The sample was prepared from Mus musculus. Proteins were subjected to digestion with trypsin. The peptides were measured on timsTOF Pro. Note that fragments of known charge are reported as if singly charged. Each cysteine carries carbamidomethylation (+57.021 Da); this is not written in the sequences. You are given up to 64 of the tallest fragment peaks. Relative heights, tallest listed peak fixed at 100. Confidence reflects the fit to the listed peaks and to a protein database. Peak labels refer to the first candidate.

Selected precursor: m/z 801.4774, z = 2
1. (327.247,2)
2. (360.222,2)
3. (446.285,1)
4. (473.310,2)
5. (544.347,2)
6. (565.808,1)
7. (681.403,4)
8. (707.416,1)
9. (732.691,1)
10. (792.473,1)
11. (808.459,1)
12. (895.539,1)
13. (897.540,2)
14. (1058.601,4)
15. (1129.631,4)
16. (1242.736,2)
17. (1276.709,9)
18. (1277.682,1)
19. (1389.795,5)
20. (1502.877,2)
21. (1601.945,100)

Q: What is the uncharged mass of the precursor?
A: A neutral mass of 1600.940 Da follows from (m/z − 1.00728) × 2.

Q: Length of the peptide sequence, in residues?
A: It has 13 residues.

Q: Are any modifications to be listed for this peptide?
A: Yes (hydroxyisobutyrylation on K7).

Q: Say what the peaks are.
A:
y3	360.222
b4	473.310
b5	544.347
y6	681.403
b6	707.416
parent-H2O 2+	792.473
y7	895.539
b8	1058.601
b9	1129.631
b10	1242.736
y10	1276.709
y11	1389.795
y12	1502.877
parent	1601.945

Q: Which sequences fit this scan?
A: VLIFAYK(hib)HALVNK
Assignment confidence: 90%

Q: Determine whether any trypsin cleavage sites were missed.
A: No.